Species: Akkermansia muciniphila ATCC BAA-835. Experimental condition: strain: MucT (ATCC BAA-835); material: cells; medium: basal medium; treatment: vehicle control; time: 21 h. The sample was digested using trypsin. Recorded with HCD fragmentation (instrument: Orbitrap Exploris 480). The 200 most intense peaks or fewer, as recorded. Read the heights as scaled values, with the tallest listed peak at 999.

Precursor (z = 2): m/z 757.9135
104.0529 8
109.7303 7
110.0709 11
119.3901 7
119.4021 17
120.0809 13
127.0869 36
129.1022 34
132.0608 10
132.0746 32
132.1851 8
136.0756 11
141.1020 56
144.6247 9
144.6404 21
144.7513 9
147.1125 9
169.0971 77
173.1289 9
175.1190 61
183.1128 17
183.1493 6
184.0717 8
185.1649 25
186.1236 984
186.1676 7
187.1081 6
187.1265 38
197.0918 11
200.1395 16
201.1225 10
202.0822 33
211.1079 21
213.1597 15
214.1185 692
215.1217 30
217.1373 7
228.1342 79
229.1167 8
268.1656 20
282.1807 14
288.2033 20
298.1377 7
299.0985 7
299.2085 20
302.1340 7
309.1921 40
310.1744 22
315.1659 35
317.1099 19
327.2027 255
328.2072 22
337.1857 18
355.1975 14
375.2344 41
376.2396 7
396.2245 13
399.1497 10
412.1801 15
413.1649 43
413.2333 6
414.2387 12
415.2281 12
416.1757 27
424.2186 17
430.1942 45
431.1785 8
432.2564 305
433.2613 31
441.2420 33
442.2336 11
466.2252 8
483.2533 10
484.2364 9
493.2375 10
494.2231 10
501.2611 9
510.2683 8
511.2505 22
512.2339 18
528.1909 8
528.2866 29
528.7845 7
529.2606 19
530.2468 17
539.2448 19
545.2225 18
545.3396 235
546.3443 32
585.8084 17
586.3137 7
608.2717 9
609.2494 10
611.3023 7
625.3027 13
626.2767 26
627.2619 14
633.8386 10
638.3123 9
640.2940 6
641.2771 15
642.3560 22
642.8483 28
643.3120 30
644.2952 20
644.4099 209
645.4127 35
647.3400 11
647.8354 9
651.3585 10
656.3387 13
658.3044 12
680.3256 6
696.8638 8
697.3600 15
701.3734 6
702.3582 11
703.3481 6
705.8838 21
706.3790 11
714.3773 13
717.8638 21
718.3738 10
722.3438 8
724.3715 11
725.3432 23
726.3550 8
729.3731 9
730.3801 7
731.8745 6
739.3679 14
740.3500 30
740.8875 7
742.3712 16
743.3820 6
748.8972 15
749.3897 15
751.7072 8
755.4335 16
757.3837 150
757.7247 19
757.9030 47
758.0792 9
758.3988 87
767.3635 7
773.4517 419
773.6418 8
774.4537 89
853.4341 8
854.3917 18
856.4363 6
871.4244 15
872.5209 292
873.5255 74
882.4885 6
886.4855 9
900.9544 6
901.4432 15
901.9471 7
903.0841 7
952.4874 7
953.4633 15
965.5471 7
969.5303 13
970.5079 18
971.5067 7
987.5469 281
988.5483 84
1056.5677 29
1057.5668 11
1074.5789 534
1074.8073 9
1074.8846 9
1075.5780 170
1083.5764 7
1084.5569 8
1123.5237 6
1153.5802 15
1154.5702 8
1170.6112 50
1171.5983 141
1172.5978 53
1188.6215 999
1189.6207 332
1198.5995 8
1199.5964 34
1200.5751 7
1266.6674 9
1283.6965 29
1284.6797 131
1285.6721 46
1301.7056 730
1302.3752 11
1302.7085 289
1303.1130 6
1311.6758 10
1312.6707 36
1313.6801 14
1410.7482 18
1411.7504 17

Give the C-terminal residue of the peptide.
Arginine (R)

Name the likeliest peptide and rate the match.
* NVLNSDVEVIGSLR (99%)

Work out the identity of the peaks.
ion	m/z
internal-SL-CO	173.1289
y1	175.1190
internal-SL-H2O	183.1128
internal-NS-H2O	184.0717
internal-VL-CO	185.1649
a2	186.1236
internal-VL-CO isotope	186.1676
a2 isotope	187.1265
b2-NH3	197.0918
internal-LN-CO	200.1395
internal-SL	201.1225
internal-NS	202.0822
internal-VE-H2O	211.1079
internal-VL	213.1597
b2	214.1185
b2 isotope	215.1217
internal-LN	228.1342
internal-VE	229.1167
y2	288.2033
internal-NSD-H2O	299.0985
a3	299.2085
internal-SDV	302.1340
b3-H2O	309.1921
b3-NH3	310.1744
internal-LNS	315.1659
internal-NSD	317.1099
b3	327.2027
b3 isotope	328.2072
y3	375.2344
y3 isotope	376.2396
y4-NH3	415.2281
internal-NSDV	416.1757
b4-NH3	424.2186
internal-LNSD	430.1942
internal-SDVE	431.1785
y4	432.2564
y4 isotope	433.2613
b4	441.2420
b5-H2O	510.2683
b5-NH3	511.2505
y5	545.3396
y5 isotope	546.3443
y11-H2O++	585.8084
y11-H2O++ isotope	586.3137
b6-NH3	626.2767
y12-H2O++	642.3560
y12-NH3++	642.8483
y6	644.4099
y6 isotope	645.4127
y12++	651.3585
a7	714.3773
b7-NH3	725.3432
b7	742.3712
y7-H2O	755.4335
y7	773.4517
y7 isotope	774.4537
b8-NH3	854.3917
y8	872.5209
y8 isotope	873.5255
b9-NH3	953.4633
y9-H2O	969.5303
y9	987.5469
y9 isotope	988.5483
y10-H2O	1056.5677
y10-H2O isotope	1057.5668
y10	1074.5789
y10 isotope	1075.5780
b10	1083.5764
y11-H2O	1170.6112
y11-NH3	1171.5983
y11-NH3 isotope	1172.5978
y11	1188.6215
y11 isotope	1189.6207
y12-H2O	1283.6965
y12-NH3	1284.6797
y12-NH3 isotope	1285.6721
y12	1301.7056
y12 isotope	1302.7085

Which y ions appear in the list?
y1, y2, y3, y4, y5, y6, y7, y8, y9, y10, y11 and y12.

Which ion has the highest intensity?
That peak, m/z 1188.6215, is y11: the last 11 residues (NSDVEVIGSLR), charge 1+.

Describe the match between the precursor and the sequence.
From the calculated m/z, 757.9123, an error of +1.6 ppm follows.